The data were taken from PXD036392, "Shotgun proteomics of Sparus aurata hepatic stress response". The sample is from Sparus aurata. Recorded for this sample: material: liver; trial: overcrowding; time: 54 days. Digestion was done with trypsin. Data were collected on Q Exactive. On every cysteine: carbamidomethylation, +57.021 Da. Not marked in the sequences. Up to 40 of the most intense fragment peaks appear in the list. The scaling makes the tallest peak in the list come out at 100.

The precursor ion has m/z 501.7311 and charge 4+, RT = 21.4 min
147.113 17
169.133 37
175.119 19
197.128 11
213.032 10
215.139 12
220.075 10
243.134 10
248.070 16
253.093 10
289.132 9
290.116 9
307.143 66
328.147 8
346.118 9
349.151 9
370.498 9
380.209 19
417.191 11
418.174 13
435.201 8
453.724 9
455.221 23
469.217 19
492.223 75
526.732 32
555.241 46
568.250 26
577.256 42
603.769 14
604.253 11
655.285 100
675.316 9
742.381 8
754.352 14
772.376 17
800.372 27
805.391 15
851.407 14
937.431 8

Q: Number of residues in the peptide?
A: The peptide has 17 residues.

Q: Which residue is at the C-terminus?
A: Residue: lysine (K).

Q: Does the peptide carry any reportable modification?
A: None.

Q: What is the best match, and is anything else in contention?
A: SCEARPVHDTPVYGQCK - 0.99

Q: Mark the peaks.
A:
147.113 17 y1
169.133 37 internal PV-CO
175.119 19 none
197.128 11 internal PV
213.032 10 none
215.139 12 none
220.075 10 a2
243.134 10 none
248.070 16 b2
253.093 10 internal HD
289.132 9 y2-H2O
290.116 9 y2-NH3
307.143 66 y2
328.147 8 y5++
346.118 9 internal GQC
349.151 9 internal YGQ
370.498 9 none
380.209 19 none
417.191 11 y3-H2O
418.174 13 y3-NH3
435.201 8 y3
453.724 9 none
455.221 23 none
469.217 19 b8++
492.223 75 y4
526.732 32 b9++
555.241 46 none
568.250 26 b10-H2O++
577.256 42 b10++
603.769 14 none
604.253 11 b5
655.285 100 y5
675.316 9 b12++
742.381 8 none
754.352 14 y6
772.376 17 a7
800.372 27 b7
805.391 15 y14-H2O++
851.407 14 y7
937.431 8 b8